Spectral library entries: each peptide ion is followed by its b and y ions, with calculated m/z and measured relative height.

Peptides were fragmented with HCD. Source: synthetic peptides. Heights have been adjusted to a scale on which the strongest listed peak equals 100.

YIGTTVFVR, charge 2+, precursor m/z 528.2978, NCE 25
m/z 175.119, Int. 1 <y1+>
m/z 277.155, Int. 24 <b2+>
m/z 334.176, Int. 3 <b3+>
m/z 421.256, Int. 3 <y3+>
m/z 435.224, Int. 2 <b4+>
m/z 446.766, Int. 2 <y8++>
m/z 520.324, Int. 3 <y4+>
m/z 621.372, Int. 8 <y5+>
m/z 722.420, Int. 5 <y6+>
m/z 779.441, Int. 100 <y7+>
m/z 892.525, Int. 5 <y8+>

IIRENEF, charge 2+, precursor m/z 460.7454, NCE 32
m/z 166.086, Int. 100 <y1+>
m/z 227.175, Int. 10 <b2+>
m/z 313.685, Int. 5 <b5++>
m/z 378.206, Int. 6 <b6++>
m/z 383.277, Int. 11 <b3+>
m/z 512.319, Int. 11 <b4+>
m/z 626.362, Int. 77 <b5+>
m/z 694.315, Int. 75 <y5+>
m/z 755.405, Int. 93 <b6+>
m/z 807.400, Int. 51 <y6+>

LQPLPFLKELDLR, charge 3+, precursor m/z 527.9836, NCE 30
m/z 175.119, Int. 2 <y1+>
m/z 242.150, Int. 30 <b2+>
m/z 288.203, Int. 50 <y2+>
m/z 403.230, Int. 1 <y3+>
m/z 443.771, Int. 2 <y7++>
m/z 516.314, Int. 3 <y4+>
m/z 517.306, Int. 3 <y8++>
m/z 565.832, Int. 100 <y9++>
m/z 622.374, Int. 7 <y10++>
m/z 645.357, Int. 8 <y5+>
m/z 670.900, Int. 53 <y11++>
m/z 773.452, Int. 10 <y6+>
m/z 886.536, Int. 7 <y7+>
m/z 1033.604, Int. 3 <y8+>
m/z 1130.657, Int. 21 <y9+>

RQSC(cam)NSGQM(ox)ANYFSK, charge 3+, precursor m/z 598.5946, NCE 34
m/z 147.113, Int. 93 <y1+>
m/z 234.145, Int. 91 <y2+>
m/z 285.167, Int. 35 <b2+>
m/z 367.156, Int. 41 <b6++>
m/z 372.199, Int. 42 <b3+>
m/z 381.213, Int. 52 <y3+>
m/z 395.667, Int. 20 <b7++>
m/z 459.696, Int. 6 <b8++>
m/z 532.230, Int. 49 <b4+>
m/z 544.277, Int. 39 <y4+>
m/z 646.273, Int. 95 <b5+>
m/z 658.320, Int. 60 <y5+>
m/z 729.357, Int. 100 <y6+>
m/z 733.305, Int. 54 <b6+>
m/z 790.326, Int. 72 <b7+>
m/z 876.392, Int. 57 <y7+>
m/z 918.385, Int. 44 <b8+>
m/z 1004.451, Int. 6 <y8+>
m/z 1061.472, Int. 10 <y9+>

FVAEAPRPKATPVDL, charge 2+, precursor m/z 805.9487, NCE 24
m/z 247.144, Int. 20 <b2+>
m/z 318.181, Int. 8 <b3+>
m/z 443.250, Int. 50 <y4+>
m/z 447.224, Int. 13 <b4+>
m/z 518.261, Int. 10 <b5+>
m/z 544.298, Int. 10 <y5+>
m/z 547.322, Int. 2 <y10++>
m/z 582.840, Int. 12 <y11++>
m/z 584.827, Int. 3 <b11++>
m/z 633.354, Int. 3 <b12++>
m/z 647.362, Int. 7 <y12++>
m/z 682.880, Int. 54 <y13++>
m/z 732.414, Int. 8 <y14++>
m/z 740.401, Int. 100 <b14++>
m/z 771.415, Int. 10 <b7+>
m/z 840.483, Int. 7 <y8+>
m/z 996.562, Int. 8 <b9+>
m/z 1067.600, Int. 9 <b10+>
m/z 1093.636, Int. 25 <y10+>
m/z 1164.674, Int. 13 <y11+>
m/z 1168.647, Int. 43 <b11+>
m/z 1293.716, Int. 6 <y12+>
m/z 1364.753, Int. 16 <y13+>

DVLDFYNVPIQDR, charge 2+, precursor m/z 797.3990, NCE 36
m/z 175.119, Int. 21 <y1+>
m/z 215.103, Int. 35 <b2+>
m/z 290.146, Int. 7 <y2+>
m/z 328.187, Int. 8 <b3+>
m/z 418.204, Int. 7 <y3+>
m/z 443.214, Int. 12 <b4+>
m/z 531.289, Int. 3 <y4+>
m/z 590.282, Int. 3 <b5+>
m/z 628.341, Int. 100 <y5+>
m/z 727.410, Int. 17 <y6+>
m/z 841.453, Int. 33 <y7+>
m/z 1004.516, Int. 35 <y8+>
m/z 1151.584, Int. 18 <y9+>
m/z 1266.611, Int. 16 <y10+>
m/z 1379.695, Int. 3 <y11+>

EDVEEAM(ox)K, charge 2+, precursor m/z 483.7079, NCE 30
m/z 147.113, Int. 35 <y1+>
m/z 245.077, Int. 38 <b2+>
m/z 294.148, Int. 24 <y2+>
m/z 344.145, Int. 7 <b3+>
m/z 361.673, Int. 8 <y6++>
m/z 365.185, Int. 46 <y3+>
m/z 494.228, Int. 72 <y4+>
m/z 623.271, Int. 100 <y5+>
m/z 722.339, Int. 36 <y6+>
m/z 837.366, Int. 12 <y7+>

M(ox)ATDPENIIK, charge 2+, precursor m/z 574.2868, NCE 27
m/z 147.113, Int. 15 <y1+>
m/z 219.080, Int. 85 <b2+>
m/z 260.197, Int. 13 <y2+>
m/z 320.127, Int. 13 <b3+>
m/z 357.213, Int. 18 <y6++>
m/z 373.281, Int. 4 <y3+>
m/z 414.727, Int. 2 <y7++>
m/z 435.154, Int. 18 <b4+>
m/z 465.251, Int. 1 <y8++>
m/z 487.324, Int. 8 <y4+>
m/z 616.366, Int. 4 <y5+>
m/z 713.419, Int. 100 <y6+>
m/z 775.293, Int. 3 <b7+>
m/z 828.446, Int. 39 <y7+>
m/z 888.377, Int. 6 <b8+>
m/z 929.494, Int. 76 <y8+>
m/z 1000.531, Int. 17 <y9+>

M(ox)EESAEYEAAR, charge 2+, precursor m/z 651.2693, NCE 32
m/z 175.119, Int. 16 <y1+>
m/z 246.156, Int. 8 <y2+>
m/z 277.085, Int. 57 <b2+>
m/z 317.193, Int. 26 <y3+>
m/z 406.128, Int. 44 <b3+>
m/z 446.236, Int. 23 <y4+>
m/z 493.160, Int. 6 <b4+>
m/z 564.197, Int. 2 <b5+>
m/z 609.299, Int. 56 <y5+>
m/z 693.240, Int. 1 <b6+>
m/z 738.342, Int. 49 <y6+>
m/z 809.379, Int. 47 <y7+>
m/z 896.411, Int. 100 <y8+>
m/z 1025.453, Int. 66 <y9+>
m/z 1154.496, Int. 15 <y10+>

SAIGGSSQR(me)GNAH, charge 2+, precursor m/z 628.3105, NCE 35
m/z 156.077, Int. 51 <y1+>
m/z 159.076, Int. 15 <b2+>
m/z 227.114, Int. 6 <y2+>
m/z 398.178, Int. 4 <y4+>
m/z 464.223, Int. 9 <y9++>
m/z 492.734, Int. 30 <y10++>
m/z 549.276, Int. 40 <y11++>
m/z 584.794, Int. 4 <y12++>
m/z 696.354, Int. 4 <y6+>
m/z 783.386, Int. 14 <y7+>
m/z 870.418, Int. 12 <y8+>
m/z 927.439, Int. 27 <y9+>
m/z 984.461, Int. 100 <y10+>
m/z 1097.545, Int. 11 <y11+>
m/z 1100.544, Int. 19 <b12+>

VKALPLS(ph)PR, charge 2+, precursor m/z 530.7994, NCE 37
m/z 175.119, Int. 16 <y1+>
m/z 228.171, Int. 34 <b2+>
m/z 272.172, Int. 100 <y2+>
m/z 299.208, Int. 28 <b3+>
m/z 325.157, Int. 4 <y5++>
m/z 412.292, Int. 10 <b4+>
m/z 439.170, Int. 5 <y3+>
m/z 481.265, Int. 9 <y8++>
m/z 649.307, Int. 50 <y5+>
m/z 762.391, Int. 8 <y6+>
m/z 833.428, Int. 27 <y7+>

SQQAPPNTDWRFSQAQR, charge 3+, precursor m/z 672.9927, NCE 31
m/z 175.119, Int. 2 <y1+>
m/z 216.098, Int. 22 <b2+>
m/z 344.156, Int. 12 <b3+>
m/z 415.194, Int. 8 <b4+>
m/z 539.781, Int. 21 <y8++>
m/z 704.839, Int. 1 <y11++>
m/z 736.374, Int. 1 <y6+>
m/z 753.366, Int. 13 <y12++>
m/z 801.892, Int. 100 <y13++>
m/z 837.411, Int. 35 <y14++>
m/z 901.440, Int. 29 <y15++>
m/z 1078.554, Int. 3 <y8+>

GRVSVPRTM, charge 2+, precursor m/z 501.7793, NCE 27
m/z 150.058, Int. 16 <y1+>
m/z 214.130, Int. 45 <b2+>
m/z 251.106, Int. 26 <y2+>
m/z 313.198, Int. 10 <b3+>
m/z 376.730, Int. 100 <b7++>
m/z 395.218, Int. 3 <y7++>
m/z 400.230, Int. 6 <b4+>
m/z 427.254, Int. 42 <b8++>
m/z 473.269, Int. 6 <y8++>
m/z 499.299, Int. 97 <b5+>
m/z 504.260, Int. 84 <y4+>
m/z 596.352, Int. 3 <b6+>
m/z 603.328, Int. 19 <y5+>
m/z 690.360, Int. 77 <y6+>
m/z 789.429, Int. 90 <y7+>

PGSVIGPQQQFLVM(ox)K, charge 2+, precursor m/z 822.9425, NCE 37
m/z 147.113, Int. 8 <y1+>
m/z 155.081, Int. 44 <b2+>
m/z 242.114, Int. 100 <b3+>
m/z 294.148, Int. 41 <y2+>
m/z 341.182, Int. 82 <b4+>
m/z 393.217, Int. 15 <y3+>
m/z 454.266, Int. 16 <b5+>
m/z 506.301, Int. 10 <y4+>
m/z 511.287, Int. 1 <b6+>
m/z 567.802, Int. 2 <y9++>
m/z 653.369, Int. 13 <y5+>
m/z 736.399, Int. 3 <b8+>
m/z 781.428, Int. 7 <y6+>
m/z 864.457, Int. 4 <b9+>
m/z 909.486, Int. 5 <y7+>
m/z 992.516, Int. 6 <b10+>
m/z 1134.598, Int. 7 <y9+>
m/z 1139.584, Int. 5 <b11+>
m/z 1191.619, Int. 12 <y10+>
m/z 1252.668, Int. 2 <b12+>
m/z 1304.703, Int. 4 <y11+>